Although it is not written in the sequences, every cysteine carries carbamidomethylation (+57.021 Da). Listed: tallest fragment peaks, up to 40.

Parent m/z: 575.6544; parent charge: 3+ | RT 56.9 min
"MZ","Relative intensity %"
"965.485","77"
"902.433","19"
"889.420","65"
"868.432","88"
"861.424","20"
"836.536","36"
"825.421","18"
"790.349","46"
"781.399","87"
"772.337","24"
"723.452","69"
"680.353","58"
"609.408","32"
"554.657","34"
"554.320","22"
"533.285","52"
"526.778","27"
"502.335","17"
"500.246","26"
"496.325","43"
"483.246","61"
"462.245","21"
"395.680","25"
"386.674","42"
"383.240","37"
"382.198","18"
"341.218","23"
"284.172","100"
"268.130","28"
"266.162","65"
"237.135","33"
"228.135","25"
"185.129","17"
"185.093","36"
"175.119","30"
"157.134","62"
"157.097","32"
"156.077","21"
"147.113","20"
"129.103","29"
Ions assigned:
ion	m/z
y1 +K	147.113
y2 +H	284.172
y3 +V	383.240
y4 +L	496.325
y5 +L	609.408
y6 +N	723.452
y7 +L	836.536
b7	790.349
b7^2	395.680
b8 +V	889.420
y1-H2O	129.103
y2-H2O	266.162
b7-H2O	772.337
b7-H2O^2	386.674
b8-CH4SO	825.421
a8	861.424
precursor-CH4SO^3	554.320
LNL internal	341.218
precursor-CH4SO^3 M+1	554.657
Matches:
1. M(ox)GNDRVTVLNLLVHK (very high)
Modifications: oxidation on M1
Molecular formula: C74H129N23O22S
Calculated monoisotopic mass: 1723.9403 Da
Error: +0.6 ppm
Share of listed intensity explained: 47%
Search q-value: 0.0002
Protein: Large ribosomal subunit protein uL3 (rplC, P9WH87)
Location: 170-184
Protein's organism: Mycobacterium tuberculosis
Order not fixed by the main ion series: M1-T7

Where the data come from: The specimen is from Mycobacterium tuberculosis TBR27. Recorded for this sample: material: inner membrane domain fraction; medium: Middlebrook 7H9 with OADC. Digestion: trypsin. Instrument: Q Exactive.